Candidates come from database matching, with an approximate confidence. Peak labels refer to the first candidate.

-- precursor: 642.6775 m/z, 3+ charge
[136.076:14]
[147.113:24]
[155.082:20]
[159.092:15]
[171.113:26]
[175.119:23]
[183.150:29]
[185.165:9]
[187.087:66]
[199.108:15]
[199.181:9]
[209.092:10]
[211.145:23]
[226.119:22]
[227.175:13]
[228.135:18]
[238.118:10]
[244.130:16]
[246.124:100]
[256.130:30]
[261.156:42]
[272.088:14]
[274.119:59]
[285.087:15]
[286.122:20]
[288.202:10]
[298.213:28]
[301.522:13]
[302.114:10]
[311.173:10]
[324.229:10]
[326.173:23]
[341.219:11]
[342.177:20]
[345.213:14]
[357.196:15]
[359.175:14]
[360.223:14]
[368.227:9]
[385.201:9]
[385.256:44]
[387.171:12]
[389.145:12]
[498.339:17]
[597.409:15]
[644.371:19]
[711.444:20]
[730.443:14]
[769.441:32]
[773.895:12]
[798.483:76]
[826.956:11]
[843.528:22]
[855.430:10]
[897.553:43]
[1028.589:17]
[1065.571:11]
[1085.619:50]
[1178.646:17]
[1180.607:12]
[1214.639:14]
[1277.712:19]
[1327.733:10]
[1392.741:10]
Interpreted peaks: 147.113 y1 | 261.156 y2 | 360.223 y3 | 1214.639 y11 | 1327.733 y12 | 769.441 y14²⁺ | 826.956 y15²⁺ | 274.119 b2 | 389.145 b3 | 244.130 y2-NH3 | 246.124 a2 | 298.213 internal LLA | 324.229 internal PLL | 326.173 internal DPL | 159.092 W immonium
Candidate: SWDPLLAQDRDGVLVNK
Assignment confidence: 90%
PTMs: none | Molecular formula: C85H136N24O27 | Calculated monoisotopic mass: 1925.0007 Da | Intensity explained: 30% | Bonds covered: 7 of 16 | From protein: Pyruvate dehydrogenase E1 component (aceE, A0ABY6I4J5) | Residues: 312-328 | Taxon: Streptomyces peucetius | Precursor neutral mass: 1925.011 Da | Residues the ladder does not order: S1-W2, P4-L5, A7-L14
Another precursor seems to contribute: TPGMVSNVLPLR (2+, m/z 642.36): 175.119 y1 | 199.108 b2 | 256.130 b3 | 288.202 y2 | 385.256 y3 | 387.171 b4 | 498.339 y4 | 597.409 y5 | 798.483 y7 | 897.553 y8 | 1028.589 y9 | 1085.619 y10

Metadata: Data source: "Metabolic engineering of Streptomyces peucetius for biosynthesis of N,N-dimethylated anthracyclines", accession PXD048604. Species of origin: Streptomyces peucetius subsp. caesius. Proteins were proteolysed with trypsin. Data were collected with HCD fragmentation on Q Exactive HF.